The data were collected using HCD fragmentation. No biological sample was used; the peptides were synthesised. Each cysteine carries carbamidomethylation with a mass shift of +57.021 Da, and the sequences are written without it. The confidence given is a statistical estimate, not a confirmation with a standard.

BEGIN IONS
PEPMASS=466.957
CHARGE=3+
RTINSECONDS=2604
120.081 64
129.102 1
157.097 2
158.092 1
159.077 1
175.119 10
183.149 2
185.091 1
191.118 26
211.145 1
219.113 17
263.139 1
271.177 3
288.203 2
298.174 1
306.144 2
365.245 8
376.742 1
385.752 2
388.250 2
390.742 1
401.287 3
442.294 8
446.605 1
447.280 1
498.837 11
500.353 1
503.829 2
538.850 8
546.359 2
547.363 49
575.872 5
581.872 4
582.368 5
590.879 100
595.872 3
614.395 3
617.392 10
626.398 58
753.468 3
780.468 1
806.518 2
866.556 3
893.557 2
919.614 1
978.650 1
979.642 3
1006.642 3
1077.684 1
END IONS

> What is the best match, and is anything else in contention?
FASPLLRNVIIR
Match probability: 99%

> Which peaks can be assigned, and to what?
590.879  y10^2
120.081  F immonium
626.398  y11^2
547.363  y9^2
191.118  a2
219.113  b2
498.837  y8^2
175.119  y1
617.392  y11-18^2
365.245  y9^3
538.850  y9-17^2
442.294  y7^2
582.368  y10-17^2
581.872  y10-18^2
866.556  y7-17
614.395  y5
979.642  y8-17
401.287  y3
271.177  y2-17
753.468  y6-17
306.144  b3
183.149  int PL-28
157.097  int SP-28
288.203  y2
385.752  y6^2
211.145  int PL
298.174  int SPL
185.091  int SP
500.353  y4
159.077  int AS
158.092  y1-17